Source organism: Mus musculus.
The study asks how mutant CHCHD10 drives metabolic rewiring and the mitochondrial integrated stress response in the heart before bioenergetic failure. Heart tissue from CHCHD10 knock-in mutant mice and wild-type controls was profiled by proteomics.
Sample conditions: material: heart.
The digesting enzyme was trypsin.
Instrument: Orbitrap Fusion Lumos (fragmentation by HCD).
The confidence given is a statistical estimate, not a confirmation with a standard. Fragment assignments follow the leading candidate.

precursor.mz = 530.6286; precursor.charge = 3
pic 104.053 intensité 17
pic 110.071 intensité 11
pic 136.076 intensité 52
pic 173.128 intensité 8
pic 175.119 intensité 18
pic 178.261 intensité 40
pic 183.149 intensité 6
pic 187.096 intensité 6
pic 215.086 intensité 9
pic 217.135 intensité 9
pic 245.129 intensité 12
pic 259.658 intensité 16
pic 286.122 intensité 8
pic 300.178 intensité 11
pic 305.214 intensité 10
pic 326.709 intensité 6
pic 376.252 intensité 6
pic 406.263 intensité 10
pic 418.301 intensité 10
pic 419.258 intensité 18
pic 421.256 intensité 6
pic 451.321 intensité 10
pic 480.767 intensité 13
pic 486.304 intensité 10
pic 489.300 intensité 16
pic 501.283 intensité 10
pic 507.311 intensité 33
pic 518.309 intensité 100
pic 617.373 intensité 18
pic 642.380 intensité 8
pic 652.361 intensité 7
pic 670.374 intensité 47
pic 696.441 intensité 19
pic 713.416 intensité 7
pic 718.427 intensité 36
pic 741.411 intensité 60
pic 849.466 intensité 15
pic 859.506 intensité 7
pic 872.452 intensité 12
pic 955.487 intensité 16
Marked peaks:
- 175.119: y1 +R
- 421.256: y3 +FV
- 518.309: y4 +P
- 259.658: y4(2+)
- 617.373: y5 +V
- 718.427: y6 +T
- 849.466: y7 +M
- 406.263: b1 +[+304.2071]-T
- 507.311: b2 +T
- 670.374: b3 +Y
- 741.411: b4 +A
- 872.452: b5 +M
- 501.283: y4-17
- 489.300: b2-18
- 652.361: b3-18
- 955.487: b6-18
- 642.380: a3
- 713.416: a4
- 217.135: int(PF-28)
- 245.129: int(PF)
- 104.053: immonium M
- 136.076: immonium Y
- 305.214: tag ion
First choice: [+304.2071]-TTYAMTVPFVR (almost certain, 99%)
Modifications: a TMTpro tag on the N-terminus
Share of listed intensity explained: 73%
Source protein: Trifunctional enzyme subunit alpha, mitochondrial (Hadha, Q8BMS1)
Position in protein: 269-279
Taxon: Mus musculus
Precursor neutral mass: 1588.864 Da
Termini: one end was not made by the enzyme
Stretches of unproven order: F9-V10